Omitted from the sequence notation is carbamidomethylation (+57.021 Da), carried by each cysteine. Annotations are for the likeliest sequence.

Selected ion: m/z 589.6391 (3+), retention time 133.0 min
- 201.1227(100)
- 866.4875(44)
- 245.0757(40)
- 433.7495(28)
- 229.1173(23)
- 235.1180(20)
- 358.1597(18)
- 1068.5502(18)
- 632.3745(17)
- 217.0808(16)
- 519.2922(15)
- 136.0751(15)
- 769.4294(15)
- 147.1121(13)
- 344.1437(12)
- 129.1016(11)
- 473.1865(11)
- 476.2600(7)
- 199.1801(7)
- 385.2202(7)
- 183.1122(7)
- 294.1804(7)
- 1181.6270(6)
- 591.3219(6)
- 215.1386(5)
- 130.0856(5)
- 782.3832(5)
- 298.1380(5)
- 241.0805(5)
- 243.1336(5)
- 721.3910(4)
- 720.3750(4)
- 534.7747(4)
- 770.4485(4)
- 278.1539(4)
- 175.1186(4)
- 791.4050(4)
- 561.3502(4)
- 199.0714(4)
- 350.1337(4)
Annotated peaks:
mz,ion
147.1121,y1 +K
278.1539,y2 +M
519.2922,y5 +GAL
632.3745,y6 +I
769.4294,y7 +H
385.2202,y7^2+
866.4875,y8 +P
433.7495,y8^2+
1068.5502,y10 +SD
534.7747,y10^2+
1181.6270,y11 +L
591.3219,y11^2+
229.1173,b2 +DL
344.1437,b3 +D
473.1865,b4 +E
129.1016,y1-H2O
130.0856,y1-NH3
201.1227,a2
215.1386,internal EI-CO
217.0808,internal DE-CO
235.1180,internal PH
243.1336,internal EI
245.0757,internal DE
358.1597,internal LDE
476.2600,internal PHIGA
Possible identities:
* DLDEILSDPHIGALMK (confident)
PTMs: none; Calculated mass: 1765.8920 Da; Explained intensity: 85%; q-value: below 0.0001; Measured neutral mass: 1765.895 Da

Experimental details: The sample was taken from Mytilus edulis. Sample conditions: material: digestive gland mitochondria; extract: phosphoprotein enrichment; treatment: hypoxia-reoxygenation (10 min anoxia, 15 min reoxygenation). Cleavage enzyme: trypsin. Recorded on Q Exactive.